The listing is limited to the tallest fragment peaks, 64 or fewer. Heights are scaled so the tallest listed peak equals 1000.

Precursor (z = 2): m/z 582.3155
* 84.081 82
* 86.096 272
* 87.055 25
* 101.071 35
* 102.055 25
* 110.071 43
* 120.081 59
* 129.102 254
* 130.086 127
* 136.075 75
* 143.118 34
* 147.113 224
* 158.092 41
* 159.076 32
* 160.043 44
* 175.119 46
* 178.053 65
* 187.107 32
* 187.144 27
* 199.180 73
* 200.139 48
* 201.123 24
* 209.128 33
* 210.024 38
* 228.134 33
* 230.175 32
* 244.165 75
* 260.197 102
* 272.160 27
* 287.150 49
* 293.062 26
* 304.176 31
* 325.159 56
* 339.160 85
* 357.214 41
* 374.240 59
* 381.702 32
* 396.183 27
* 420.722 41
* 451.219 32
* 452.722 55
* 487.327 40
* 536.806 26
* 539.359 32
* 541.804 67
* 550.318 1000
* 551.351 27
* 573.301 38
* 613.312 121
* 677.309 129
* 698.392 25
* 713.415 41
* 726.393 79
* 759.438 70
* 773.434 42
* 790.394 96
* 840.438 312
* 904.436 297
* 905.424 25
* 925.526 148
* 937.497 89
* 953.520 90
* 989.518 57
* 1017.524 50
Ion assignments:
imm K-NH3 84.081
imm L/I 86.096
imm N 87.055
imm E 102.055
imm F 120.081
y1-H2O 129.102
y1-NH3 130.086
y1 147.113
y4++ 244.165
y2 260.197
b2-NH3 287.150
b2 304.176
b5++ 339.160
y6++ 357.214
y3 374.240
b3 451.219
b7++ 452.722
y4 487.327
prec-CH4SO++ 550.318
prec-H2O++ 573.301
b5-CH4SO 613.312
b5 677.309
y6 713.415
b6-CH4SO 726.393
b6 790.394
b7-CH4SO 840.438
b7 904.436
b8-CH4SO 953.520
b8 1017.524
Possible peptides:
1) FRM[Oxidation]PEINIK | 99%
Mass error: -0.4 ppm
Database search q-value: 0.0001
Protein match: AHNAK nucleoprotein (Ahnak, E9Q616)
Location: 4615-4623
Organism: Mus musculus
Observed mass: 1162.616 Da
Order not shown by the fragments: F1-R2, P4-E5

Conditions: Sample species: Mus musculus. Sample conditions: material: keratinocytes; genotype: Cre-inducible TurboID-MAP3K1 transgenic. The peptides come from proteins digested with trypsin. Which instrument and fragmentation? Orbitrap Eclipse and HCD.